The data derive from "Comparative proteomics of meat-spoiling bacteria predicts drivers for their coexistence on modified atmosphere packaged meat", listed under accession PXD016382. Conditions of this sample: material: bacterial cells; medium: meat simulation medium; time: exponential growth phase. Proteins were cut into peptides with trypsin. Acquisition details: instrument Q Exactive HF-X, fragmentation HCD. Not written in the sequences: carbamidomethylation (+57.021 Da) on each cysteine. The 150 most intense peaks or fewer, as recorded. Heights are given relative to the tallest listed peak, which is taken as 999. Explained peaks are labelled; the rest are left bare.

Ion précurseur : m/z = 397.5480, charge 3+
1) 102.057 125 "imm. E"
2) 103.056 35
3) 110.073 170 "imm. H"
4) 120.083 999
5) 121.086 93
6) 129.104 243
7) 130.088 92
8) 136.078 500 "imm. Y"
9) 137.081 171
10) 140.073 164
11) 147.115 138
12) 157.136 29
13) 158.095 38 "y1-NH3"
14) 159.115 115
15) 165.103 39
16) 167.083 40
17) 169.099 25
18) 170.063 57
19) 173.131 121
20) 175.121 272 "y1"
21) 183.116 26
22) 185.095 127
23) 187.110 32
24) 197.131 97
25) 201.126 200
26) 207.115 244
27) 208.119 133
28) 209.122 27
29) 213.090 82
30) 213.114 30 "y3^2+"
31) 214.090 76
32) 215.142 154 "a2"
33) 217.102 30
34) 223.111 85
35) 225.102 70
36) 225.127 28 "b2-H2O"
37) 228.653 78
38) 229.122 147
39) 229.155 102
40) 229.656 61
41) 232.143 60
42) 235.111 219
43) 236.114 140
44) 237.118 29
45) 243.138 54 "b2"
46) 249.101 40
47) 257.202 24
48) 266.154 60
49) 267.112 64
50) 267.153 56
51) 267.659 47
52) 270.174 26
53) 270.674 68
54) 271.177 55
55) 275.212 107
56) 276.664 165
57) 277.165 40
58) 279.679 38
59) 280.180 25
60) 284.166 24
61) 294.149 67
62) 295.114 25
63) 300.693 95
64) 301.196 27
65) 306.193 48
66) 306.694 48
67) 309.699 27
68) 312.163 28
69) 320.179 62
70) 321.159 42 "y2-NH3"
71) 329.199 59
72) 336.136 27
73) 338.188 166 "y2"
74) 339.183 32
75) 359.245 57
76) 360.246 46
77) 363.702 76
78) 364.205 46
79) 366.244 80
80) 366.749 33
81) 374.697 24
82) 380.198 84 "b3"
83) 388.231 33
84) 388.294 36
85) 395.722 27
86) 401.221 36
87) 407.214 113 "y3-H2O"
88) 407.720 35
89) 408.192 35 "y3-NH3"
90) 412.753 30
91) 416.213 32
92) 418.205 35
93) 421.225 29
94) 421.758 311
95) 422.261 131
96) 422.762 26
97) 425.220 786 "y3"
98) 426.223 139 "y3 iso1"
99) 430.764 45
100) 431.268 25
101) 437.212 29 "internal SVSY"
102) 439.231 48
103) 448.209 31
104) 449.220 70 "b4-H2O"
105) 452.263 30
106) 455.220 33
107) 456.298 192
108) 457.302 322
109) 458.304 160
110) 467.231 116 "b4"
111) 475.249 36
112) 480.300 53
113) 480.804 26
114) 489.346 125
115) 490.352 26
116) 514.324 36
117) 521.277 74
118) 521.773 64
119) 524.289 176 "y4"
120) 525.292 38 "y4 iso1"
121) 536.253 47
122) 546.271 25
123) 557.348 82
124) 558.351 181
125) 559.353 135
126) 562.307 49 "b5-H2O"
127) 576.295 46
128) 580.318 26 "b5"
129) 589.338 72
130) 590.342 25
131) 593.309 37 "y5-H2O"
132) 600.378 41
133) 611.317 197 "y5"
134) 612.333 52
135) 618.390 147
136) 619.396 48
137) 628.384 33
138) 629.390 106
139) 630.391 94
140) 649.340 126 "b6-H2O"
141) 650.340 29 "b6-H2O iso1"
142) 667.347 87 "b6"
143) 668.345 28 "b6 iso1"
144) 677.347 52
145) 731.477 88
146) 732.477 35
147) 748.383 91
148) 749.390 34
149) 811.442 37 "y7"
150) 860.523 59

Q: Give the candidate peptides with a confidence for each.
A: LEHSISVSYR 0.99
Likely co-fragmented peptide: YATPALR, 2+, precursor 396.23. Ions: 235.111 b2, 359.245 y3, 456.298 y4, 557.348 y5, 628.384 y6